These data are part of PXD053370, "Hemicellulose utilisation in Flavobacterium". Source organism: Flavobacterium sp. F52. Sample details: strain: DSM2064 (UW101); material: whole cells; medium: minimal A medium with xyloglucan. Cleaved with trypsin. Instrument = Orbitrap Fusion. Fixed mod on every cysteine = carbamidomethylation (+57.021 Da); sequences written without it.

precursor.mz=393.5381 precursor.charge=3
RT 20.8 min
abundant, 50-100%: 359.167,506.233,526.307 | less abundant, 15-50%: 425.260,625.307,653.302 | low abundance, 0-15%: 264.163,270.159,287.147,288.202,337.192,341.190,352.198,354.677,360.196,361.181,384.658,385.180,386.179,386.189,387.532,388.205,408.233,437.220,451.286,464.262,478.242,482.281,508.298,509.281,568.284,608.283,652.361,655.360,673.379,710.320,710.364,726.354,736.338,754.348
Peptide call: RSDFFTHIR
Confidence: confident, 99%
Competing matches: none in contention
Monoisotopic mass: 1177.5992 Da; Intensity explained: 86%; Bonds covered: 5 of 8; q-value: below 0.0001; Measured neutral mass: 1177.592 Da
Explained peaks: {"288.202": "y2", "337.192": "y5^2+", "352.198": "internal-THI", "359.167": "b3", "386.179": "internal-FTH", "387.532": "parent-H2O^3+", "408.233": "y3-NH3", "425.260": "y3", "478.242": "a4", "506.233": "b4", "508.298": "y4-H2O", "509.281": "y4-NH3", "526.307": "y4", "625.307": "a5", "653.302": "b5", "655.360": "y5-H2O", "673.379": "y5", "726.354": "a6", "736.338": "b6-H2O", "754.348": "b6"}